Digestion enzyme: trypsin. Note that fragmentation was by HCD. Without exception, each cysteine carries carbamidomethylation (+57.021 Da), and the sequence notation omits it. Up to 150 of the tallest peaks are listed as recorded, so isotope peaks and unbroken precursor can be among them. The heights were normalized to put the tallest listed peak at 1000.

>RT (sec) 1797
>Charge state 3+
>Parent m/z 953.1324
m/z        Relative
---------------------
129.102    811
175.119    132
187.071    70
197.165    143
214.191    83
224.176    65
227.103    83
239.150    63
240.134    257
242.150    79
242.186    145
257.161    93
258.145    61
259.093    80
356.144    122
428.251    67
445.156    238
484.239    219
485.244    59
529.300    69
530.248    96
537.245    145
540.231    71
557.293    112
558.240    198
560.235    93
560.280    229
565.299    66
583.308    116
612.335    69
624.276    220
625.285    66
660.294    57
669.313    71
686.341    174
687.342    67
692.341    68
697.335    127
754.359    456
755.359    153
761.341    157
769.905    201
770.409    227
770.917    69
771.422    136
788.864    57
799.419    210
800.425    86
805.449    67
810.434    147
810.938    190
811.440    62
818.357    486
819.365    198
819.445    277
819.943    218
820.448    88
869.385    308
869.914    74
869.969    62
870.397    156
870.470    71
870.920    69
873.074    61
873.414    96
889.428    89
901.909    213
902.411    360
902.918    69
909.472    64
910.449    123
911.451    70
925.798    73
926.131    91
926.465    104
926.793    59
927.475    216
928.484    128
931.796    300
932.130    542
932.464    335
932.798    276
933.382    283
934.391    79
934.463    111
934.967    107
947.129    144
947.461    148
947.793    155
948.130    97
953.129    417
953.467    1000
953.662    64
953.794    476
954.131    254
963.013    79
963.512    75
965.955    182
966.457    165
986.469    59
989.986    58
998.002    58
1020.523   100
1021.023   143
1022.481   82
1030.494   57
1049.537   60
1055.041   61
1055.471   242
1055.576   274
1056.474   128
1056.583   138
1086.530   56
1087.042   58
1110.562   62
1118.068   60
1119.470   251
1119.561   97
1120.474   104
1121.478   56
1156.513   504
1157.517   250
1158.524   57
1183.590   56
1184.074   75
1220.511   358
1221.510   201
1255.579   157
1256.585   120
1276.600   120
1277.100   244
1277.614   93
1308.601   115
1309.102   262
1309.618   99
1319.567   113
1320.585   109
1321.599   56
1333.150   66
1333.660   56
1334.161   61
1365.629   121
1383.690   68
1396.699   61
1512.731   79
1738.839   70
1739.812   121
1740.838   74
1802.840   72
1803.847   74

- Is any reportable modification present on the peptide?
  Yes, this peptide carries oxidation on M23.

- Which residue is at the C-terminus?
  Arginine (R)

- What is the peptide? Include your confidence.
    KIGEEEIQKPEEKVTWDGHSGSM(ox)AR (high, 99%)

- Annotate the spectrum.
  y1+ 175.119 | internal GE 187.071 | a2+ 214.191 | b2-H2O+ 224.176 | internal PE 227.103 | internal EK-H2O 240.134 | internal IQ 242.150 | b2+ 242.186 | internal QK 257.161 | internal EK 258.145 | internal EE 259.093 | internal PEE 356.144 | b4+ 428.251 | internal GEEE 445.156 | internal KPEE 484.239 | internal KPEE M+1 485.244 | a5+ 529.300 | y5+ 537.245 | b5+ 557.293 | y10++ 560.235 | y6-CH4SO+ 560.280 | internal PEEKV 583.308 | y6+ 624.276 | y6+ M+1 625.285 | y12++ 660.294 | b6-NH3+ 669.313 | b6+ 686.341 | b6+ M+1 687.342 | y7-CH4SO+ 697.335 | y8-CH4SO+ 754.359 | y8-CH4SO+ M+1 755.359 | y7+ 761.341 | b13++ 769.905 | b13++ M+1 770.409 | b13++ M+2 770.917 | a7+ 771.422 | y14++ 788.864 | b7+ 799.419 | b7+ M+1 800.425 | b14-H2O++ 810.434 | b14-NH3++ 810.938 | b14-NH3++ M+1 811.440 | y8+ 818.357 | y8+ M+1 819.365 | b14++ 819.445 | b14++ M+1 819.943 | b14++ M+2 820.448 | y9-CH4SO+ 869.385 | y16-CH4SO++ 869.914 | b15++ 869.969 | b15++ M+1 870.470 | y16++ 901.909 | y16++ M+1 902.411 | y16++ M+2 902.918 | b8-H2O+ 909.472 | b8-NH3+ 910.449 | b8-NH3+ M+1 911.451 | b8+ 927.475 | b8+ M+1 928.484 | precursor-CH4SO+++ 931.796 | precursor-CH4SO+++ M+1 932.130 | precursor-CH4SO+++ M+2 932.464 | precursor-CH4SO+++ M+3 932.798 | y9+ 933.382 | y9+ M+1 934.391 | precursor-H2O+++ 947.129 | precursor-H2O+++ M+1 947.461 | precursor-H2O+++ M+2 947.793 | precursor-H2O+++ M+3 948.130 | precursor+++ 953.129 | precursor+++ M+1 953.467 | precursor+++ M+2 953.794 | precursor+++ M+3 954.131 | b16++ 963.013 | b16++ M+1 963.512 | y17++ 965.955 | y17++ M+1 966.457 | b17++ 1020.523 | b17++ M+1 1021.023 | y10-CH4SO+ 1055.471 | b9+ 1055.576 | y10-CH4SO+ M+1 1056.474 | b9+ M+1 1056.583 | y19++ 1086.530 | y10+ 1119.470 | y10+ M+1 1120.474 | y10+ M+2 1121.478 | y11-CH4SO+ 1156.513 | y11-CH4SO+ M+1 1157.517 | y11-CH4SO+ M+2 1158.524 | y11+ 1220.511 | y11+ M+1 1221.510 | y12-CH4SO+ 1255.579 | y12-CH4SO+ M+1 1256.585 | y23-CH4SO++ 1276.600 | y23-CH4SO++ M+1 1277.100 | y23++ 1308.601 | y23++ M+1 1309.102 | y12+ 1319.567 | b24-H2O++ 1333.150 | b24-H2O++ M+1 1333.660 | b24-H2O++ M+2 1334.161

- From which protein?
  Splicing factor 3A subunit 1 (SF3A1, Q15459), residues 487 to 511.